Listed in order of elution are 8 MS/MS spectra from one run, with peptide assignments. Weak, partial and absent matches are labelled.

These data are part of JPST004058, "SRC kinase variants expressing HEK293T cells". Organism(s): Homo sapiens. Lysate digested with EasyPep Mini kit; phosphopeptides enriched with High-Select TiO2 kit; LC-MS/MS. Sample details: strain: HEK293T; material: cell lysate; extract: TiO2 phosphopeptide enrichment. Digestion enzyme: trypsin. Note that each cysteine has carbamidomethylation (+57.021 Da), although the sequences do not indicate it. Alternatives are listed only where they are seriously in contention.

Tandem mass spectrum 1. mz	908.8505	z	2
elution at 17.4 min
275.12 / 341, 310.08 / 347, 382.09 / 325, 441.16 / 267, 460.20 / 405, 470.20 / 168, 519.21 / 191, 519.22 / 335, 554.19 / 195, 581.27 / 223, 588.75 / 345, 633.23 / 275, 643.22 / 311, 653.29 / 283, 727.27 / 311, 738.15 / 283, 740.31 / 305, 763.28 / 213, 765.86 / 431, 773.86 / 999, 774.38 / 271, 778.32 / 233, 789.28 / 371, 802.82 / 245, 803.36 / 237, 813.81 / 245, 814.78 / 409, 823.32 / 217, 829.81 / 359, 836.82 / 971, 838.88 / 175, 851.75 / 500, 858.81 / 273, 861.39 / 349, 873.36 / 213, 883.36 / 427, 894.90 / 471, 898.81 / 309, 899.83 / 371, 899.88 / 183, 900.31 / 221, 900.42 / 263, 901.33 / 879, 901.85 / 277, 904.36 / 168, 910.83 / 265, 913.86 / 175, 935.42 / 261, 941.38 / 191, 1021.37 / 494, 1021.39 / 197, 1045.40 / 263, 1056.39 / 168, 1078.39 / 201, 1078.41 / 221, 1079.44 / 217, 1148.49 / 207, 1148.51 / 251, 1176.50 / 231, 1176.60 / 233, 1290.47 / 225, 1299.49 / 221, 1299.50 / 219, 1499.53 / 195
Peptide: GSPYGGGYGSGGGSGGY[Phospho]GSR
Certainty: 0.50
Also possible: GSPYGGGYGSGGGSGGYGS[Phospho]R [0.15]; GSPYGGGYGSGGGS[Phospho]GGYGSR [0.10]
Localization is not certain.
Assignments (top candidate): 763.28 y7 | 1021.37 y11 | 1078.39 y12 | 836.82 y18^2 | 519.22 b6 | 883.36 b10 | 778.32 b9-H2O | 899.83 p-H2O^2

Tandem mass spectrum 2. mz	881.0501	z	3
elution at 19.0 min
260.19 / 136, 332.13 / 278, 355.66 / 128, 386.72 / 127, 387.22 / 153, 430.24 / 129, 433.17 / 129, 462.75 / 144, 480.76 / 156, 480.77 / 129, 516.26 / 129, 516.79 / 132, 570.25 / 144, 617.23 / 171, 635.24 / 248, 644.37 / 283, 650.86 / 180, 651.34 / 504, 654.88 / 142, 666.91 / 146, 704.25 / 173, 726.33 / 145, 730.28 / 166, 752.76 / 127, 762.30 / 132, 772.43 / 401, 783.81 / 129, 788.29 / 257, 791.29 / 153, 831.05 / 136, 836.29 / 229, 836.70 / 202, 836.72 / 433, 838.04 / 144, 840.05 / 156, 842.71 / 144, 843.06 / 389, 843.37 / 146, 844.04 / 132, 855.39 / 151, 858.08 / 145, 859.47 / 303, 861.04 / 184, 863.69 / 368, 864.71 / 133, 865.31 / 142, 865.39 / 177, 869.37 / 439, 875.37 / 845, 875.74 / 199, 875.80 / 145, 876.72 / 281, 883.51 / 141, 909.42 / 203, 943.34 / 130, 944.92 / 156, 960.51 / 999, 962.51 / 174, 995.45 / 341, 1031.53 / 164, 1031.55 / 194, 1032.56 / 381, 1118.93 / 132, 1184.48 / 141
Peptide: no peptide assigned

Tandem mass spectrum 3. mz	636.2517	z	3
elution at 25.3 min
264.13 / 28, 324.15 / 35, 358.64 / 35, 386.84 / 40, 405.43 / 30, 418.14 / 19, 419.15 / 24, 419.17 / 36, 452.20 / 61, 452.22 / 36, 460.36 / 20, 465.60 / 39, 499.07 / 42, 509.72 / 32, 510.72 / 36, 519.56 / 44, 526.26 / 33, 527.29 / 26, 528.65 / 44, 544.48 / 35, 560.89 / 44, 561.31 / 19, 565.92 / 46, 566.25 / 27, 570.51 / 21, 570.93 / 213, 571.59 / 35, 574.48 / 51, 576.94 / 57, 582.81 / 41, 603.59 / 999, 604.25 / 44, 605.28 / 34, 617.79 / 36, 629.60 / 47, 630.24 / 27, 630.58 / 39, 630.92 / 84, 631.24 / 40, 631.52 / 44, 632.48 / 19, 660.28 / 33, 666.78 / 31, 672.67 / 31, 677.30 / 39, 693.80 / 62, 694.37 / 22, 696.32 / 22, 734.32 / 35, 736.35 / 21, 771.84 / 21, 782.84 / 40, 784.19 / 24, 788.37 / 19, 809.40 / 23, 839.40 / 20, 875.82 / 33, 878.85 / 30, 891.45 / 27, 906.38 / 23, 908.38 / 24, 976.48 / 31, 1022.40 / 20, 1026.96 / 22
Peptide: RVS[Phospho]IS[Phospho]EGDDKIEY[Phospho]R
Certainty: 0.90
Theoretical neutral mass: 1905.7312 Da | Error: +1.1 ppm | Intensity explained: 46% | Backbone bonds with an ion: 6 of 13 | Species: Homo sapiens
Assignments: 418.14 y2 | 660.28 y4 | 788.37 y5 | 452.20 y6^2 | 509.72 y7^2 | 875.82 y13^2 | 693.80 y11-H3PO4^2 | 605.28 b5-H3PO4 | 734.32 b6-H3PO4 | 906.38 b8-H3PO4 | 696.32 b12-H3PO4^2 | 603.59 p-H3PO4^3 | 630.24 p-H2O^3 | 630.58 p-NH3^3 | 630.92 p-NH3^3 M+1

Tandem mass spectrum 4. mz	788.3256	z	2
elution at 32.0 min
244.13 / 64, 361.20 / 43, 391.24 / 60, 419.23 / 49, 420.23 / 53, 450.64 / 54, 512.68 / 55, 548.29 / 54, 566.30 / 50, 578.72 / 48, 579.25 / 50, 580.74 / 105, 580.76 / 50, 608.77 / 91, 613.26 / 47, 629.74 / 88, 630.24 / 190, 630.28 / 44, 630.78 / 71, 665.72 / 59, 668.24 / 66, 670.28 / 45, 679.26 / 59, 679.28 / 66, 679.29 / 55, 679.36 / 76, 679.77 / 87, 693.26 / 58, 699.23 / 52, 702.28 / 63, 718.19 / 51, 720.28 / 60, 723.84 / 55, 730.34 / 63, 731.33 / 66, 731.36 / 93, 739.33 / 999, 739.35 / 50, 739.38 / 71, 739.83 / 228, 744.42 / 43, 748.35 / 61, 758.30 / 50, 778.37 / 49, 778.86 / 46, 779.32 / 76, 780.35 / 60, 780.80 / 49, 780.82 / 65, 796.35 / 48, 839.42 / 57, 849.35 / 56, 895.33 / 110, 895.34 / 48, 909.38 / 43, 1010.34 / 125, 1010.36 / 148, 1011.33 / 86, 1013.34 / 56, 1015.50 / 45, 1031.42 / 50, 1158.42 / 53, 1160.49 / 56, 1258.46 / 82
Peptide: AFVTFDDHDS[Phospho]VDK
Certainty: 0.99
Theoretical neutral mass: 1574.6290 Da | Error: +4.8 ppm | Intensity explained: 42% | Backbone bonds with an ion: 7 of 12 | Termini: one end was not made by the enzyme
Assignments: 361.20 y3 | 895.33 y7 | 1010.34 y8 | 1258.46 y10 | 629.74 y10^2 | 679.26 y11^2 | 419.23 b4 | 566.30 b5 | 796.35 b7 | 244.13 y2-H2O | 1160.49 y10-H3PO4 | 580.74 y10-H3PO4^2 | 630.28 y11-H3PO4^2 | 670.28 y11-H2O^2 | 548.29 b5-H2O | 608.77 b11-H3PO4^2 | 739.33 p-H3PO4^2 | 779.32 p-H2O^2

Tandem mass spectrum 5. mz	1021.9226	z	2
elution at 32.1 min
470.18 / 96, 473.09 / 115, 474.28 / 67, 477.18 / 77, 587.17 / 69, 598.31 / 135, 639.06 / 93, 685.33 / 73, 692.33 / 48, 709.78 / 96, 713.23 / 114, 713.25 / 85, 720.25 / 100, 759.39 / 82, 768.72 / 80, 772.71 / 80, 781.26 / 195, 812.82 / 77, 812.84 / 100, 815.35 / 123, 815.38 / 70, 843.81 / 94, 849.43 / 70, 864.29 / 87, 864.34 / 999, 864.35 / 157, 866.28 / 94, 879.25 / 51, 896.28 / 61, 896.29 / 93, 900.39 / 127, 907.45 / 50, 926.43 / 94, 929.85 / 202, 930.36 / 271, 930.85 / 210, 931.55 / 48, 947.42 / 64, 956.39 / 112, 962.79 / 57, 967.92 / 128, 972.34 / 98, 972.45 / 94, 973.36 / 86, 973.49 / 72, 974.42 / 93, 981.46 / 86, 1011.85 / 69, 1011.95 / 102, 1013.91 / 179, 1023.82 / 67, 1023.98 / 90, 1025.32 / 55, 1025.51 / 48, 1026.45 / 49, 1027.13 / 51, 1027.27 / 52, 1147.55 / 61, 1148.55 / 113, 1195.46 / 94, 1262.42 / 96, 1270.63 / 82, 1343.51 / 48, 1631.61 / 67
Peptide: AIMPGQSYGLEDGSCS[Phospho]YK
Certainty: 0.45
Also possible: AIMPGQSYGLEDGSCSY[Phospho]K [0.45]; AIMPGQSYGLEDGS[Phospho]CSYK [0.05]
Localization is not certain.
Species: Homo sapiens
Assignments (top candidate): 477.18 y3 | 781.26 y6 | 896.28 y7 | 1025.32 y8 | 1195.46 y10 | 864.34 y15^2 | 929.85 y16^2 | 598.31 b6 | 685.33 b7 | 1147.55 b11 | 879.25 y7-NH3 | 815.35 y15-H3PO4^2 | 930.36 y16^2 M+1

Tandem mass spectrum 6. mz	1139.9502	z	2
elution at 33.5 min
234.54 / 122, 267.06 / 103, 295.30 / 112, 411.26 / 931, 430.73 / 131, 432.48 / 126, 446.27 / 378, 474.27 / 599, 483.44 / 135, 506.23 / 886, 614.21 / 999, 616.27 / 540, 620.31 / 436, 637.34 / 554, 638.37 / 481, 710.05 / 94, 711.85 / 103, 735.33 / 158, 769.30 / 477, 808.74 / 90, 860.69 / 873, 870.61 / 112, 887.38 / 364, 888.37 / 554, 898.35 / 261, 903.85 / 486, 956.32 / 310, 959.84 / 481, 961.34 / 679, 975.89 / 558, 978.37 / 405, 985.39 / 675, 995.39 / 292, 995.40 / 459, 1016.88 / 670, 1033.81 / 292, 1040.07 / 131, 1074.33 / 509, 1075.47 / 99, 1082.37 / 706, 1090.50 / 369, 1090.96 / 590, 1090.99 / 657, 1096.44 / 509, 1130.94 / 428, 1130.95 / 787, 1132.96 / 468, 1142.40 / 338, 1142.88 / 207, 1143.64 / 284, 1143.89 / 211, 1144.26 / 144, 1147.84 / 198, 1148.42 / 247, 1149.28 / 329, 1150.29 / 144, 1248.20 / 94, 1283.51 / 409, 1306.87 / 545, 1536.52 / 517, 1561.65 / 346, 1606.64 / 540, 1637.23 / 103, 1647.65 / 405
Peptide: FVINYDY[Phospho]PNSSEDY[Phospho]VHR via the M+1 peak
Certainty: 0.85
Theoretical neutral mass: 2276.8817 Da | Intensity explained: 23% | Backbone bonds with an ion: 7 of 16 | Species: Homo sapiens
Assignments: 769.30 y5 | 898.35 y6 | 985.39 y7 | 1283.51 y10 | 959.84 y14^2 | 474.27 b4 | 637.34 b5 | 995.39 b7 | 620.31 b5-NH3 | 735.33 b6-NH3 | 978.37 b7-NH3 | 1606.64 b13-H2O | 1130.94 p-NH3^2

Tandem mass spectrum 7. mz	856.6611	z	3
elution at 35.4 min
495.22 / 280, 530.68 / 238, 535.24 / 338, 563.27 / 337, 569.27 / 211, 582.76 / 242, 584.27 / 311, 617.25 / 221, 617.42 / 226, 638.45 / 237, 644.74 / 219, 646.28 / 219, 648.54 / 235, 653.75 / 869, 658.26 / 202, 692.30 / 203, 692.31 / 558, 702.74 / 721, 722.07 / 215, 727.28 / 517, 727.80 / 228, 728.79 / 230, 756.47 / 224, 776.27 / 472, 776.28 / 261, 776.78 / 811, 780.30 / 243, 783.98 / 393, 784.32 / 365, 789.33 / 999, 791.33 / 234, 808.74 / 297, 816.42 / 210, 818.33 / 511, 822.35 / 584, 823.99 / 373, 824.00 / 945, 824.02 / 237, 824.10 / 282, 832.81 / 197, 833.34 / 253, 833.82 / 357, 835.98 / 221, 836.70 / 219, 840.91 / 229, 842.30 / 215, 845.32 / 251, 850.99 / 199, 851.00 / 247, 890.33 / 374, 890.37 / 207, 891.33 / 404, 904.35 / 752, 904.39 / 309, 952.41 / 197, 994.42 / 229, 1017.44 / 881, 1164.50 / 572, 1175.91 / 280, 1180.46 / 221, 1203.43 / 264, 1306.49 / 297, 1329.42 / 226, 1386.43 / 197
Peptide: SKDDDDIDLFGS[Phospho]DDEEESEEAK
Certainty: 0.90
Theoretical neutral mass: 2566.9596 Da | Error: +0.7 ppm | Intensity explained: 47% | Backbone bonds with an ion: 8 of 21 | Species: Homo sapiens | Termini: one end was not made by the enzyme
Assignments: 563.27 y5 | 692.31 y6 | 1180.46 y10 | 702.74 y12^2 | 776.27 y13^2 | 832.81 y14^2 | 890.33 y15^2 | 789.33 b7 | 904.35 b8 | 1017.44 b9 | 1164.50 b10 | 582.76 b10^2 | 1175.91 b20^2 | 1329.42 y11-H2O | 1306.49 y12-H3PO4 | 653.75 y12-H3PO4^2 | 727.28 y13-H3PO4^2 | 824.00 p-H3PO4^3 | 850.99 p-NH3^3 | 776.78 y13^2 M+1

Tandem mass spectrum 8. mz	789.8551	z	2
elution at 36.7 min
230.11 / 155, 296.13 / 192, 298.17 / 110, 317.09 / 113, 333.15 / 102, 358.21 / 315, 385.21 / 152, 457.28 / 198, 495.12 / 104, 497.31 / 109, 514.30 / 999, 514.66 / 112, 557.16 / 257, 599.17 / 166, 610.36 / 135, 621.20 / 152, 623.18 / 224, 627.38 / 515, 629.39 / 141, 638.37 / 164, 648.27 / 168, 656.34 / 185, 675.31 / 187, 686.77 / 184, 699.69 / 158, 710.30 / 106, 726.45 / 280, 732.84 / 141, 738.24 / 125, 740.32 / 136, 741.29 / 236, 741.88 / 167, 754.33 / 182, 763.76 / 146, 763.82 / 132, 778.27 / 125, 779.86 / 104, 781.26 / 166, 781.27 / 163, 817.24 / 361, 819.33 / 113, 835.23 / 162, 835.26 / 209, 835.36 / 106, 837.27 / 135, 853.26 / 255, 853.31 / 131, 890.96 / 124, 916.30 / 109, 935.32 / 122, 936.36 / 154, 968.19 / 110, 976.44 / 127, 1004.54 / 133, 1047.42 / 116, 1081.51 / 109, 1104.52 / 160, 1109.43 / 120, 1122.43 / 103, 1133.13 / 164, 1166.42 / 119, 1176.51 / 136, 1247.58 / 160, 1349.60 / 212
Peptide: ETTY[Phospho]YDVLGVKPN
Certainty: 0.98
Theoretical neutral mass: 1577.7015 Da | Error: -3.7 ppm | Intensity explained: 43% | Backbone bonds with an ion: 9 of 12 | Species: Homo sapiens | Termini: one end was not made by the enzyme
Assignments: 230.11 y2 | 358.21 y3 | 457.28 y4 | 514.30 y5 | 627.38 y6 | 726.45 y7 | 1004.54 y9 | 1247.58 y10 | 738.24 b5 | 853.26 b6 | 1122.43 b9 | 1349.60 b11 | 675.31 b11^2 | 610.36 y6-NH3 | 557.16 b4-H2O | 835.26 b6-H2O | 1047.42 b8-H2O | 385.21 internal-DVLG | 621.20 internal-Y[Phospho]YDV | 623.18 internal-TY[Phospho]YD